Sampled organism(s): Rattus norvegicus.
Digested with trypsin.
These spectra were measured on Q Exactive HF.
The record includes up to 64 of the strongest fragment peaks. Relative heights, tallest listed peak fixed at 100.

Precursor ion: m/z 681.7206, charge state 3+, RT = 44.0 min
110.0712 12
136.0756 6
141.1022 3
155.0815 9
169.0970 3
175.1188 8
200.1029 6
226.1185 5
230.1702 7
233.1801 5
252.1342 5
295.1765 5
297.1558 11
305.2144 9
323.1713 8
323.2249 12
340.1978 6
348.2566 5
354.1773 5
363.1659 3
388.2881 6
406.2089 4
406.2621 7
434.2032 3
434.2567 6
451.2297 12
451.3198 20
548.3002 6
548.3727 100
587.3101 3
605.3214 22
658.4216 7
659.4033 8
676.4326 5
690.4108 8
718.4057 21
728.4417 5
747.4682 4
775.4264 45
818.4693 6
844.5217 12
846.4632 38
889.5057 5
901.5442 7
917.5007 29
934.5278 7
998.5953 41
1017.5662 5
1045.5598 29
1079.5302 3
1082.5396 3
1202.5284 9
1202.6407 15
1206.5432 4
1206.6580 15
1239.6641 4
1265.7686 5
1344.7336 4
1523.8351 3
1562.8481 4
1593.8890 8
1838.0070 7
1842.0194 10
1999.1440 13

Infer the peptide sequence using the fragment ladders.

Converting the precursor at m/z 681.7206 (3+) to neutral mass gives 2042.140 Da.

y series from the C-terminal end, starting value H2O + H+ (19.018):
y1 451.3198: +432.3020 = K(+304.21)
y2 548.3727: +97.0529 = P
y3 676.4326: +128.0599 = Q
y4 747.4682: +71.0356 = A
y5 844.5217: +97.0535 = P
y6 901.5442: +57.0225 = G
y7 998.5953: +97.0511 = P
How far from the last y ion to MH+? 1044.55 = a gap, not read here

b ladder as read from the N-terminus, with a proton (1.007) as the base:
b1 434.2567: +433.2494 = E with the terminal +304.21
b2 548.3002: +114.0435 = N
b3 605.3214: +57.0212 = G
b4 718.4057: +113.0843 = L/I
b5 775.4264: +57.0207 = G
b6 846.4632: +71.0368 = A
b7 917.5007: +71.0375 = A
b8 1045.5598: +128.0591 = Q

Matched to (+304.21)-ENGLGAAQPGPAQPK(+304.21), 2042.141 Da calc. The mass differences alone cannot distinguish L from I.

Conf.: 0.99
Assigned peaks:
* 141.1022 = int PA-CO
* 155.0815 = int PG
* 169.0970 = int PA
* 200.1029 = int AQ
* 226.1185 = int QP
* 252.1342 = int PGP
* 297.1558 = int AQP
* 305.2144 = whole tag
* 323.1713 = int PGPA
* 354.1773 = int AQPG
* 406.2621 = a1
* 434.2567 = b1
* 451.2297 = int PGPAQ
* 451.3198 = y1
* 548.3002 = b2
* 548.3727 = y2
* 587.3101 = b3-H2O
* 605.3214 = b3
* 658.4216 = y3-H2O
* 659.4033 = y3-NH3
* 676.4326 = y3
* 690.4108 = a4
* 718.4057 = b4
* 747.4682 = y4
* 775.4264 = b5
* 818.4693 = a6
* 844.5217 = y5
* 846.4632 = b6
* 889.5057 = a7
* 901.5442 = y6
* 917.5007 = b7
* 998.5953 = y7
* 1017.5662 = a8
* 1045.5598 = b8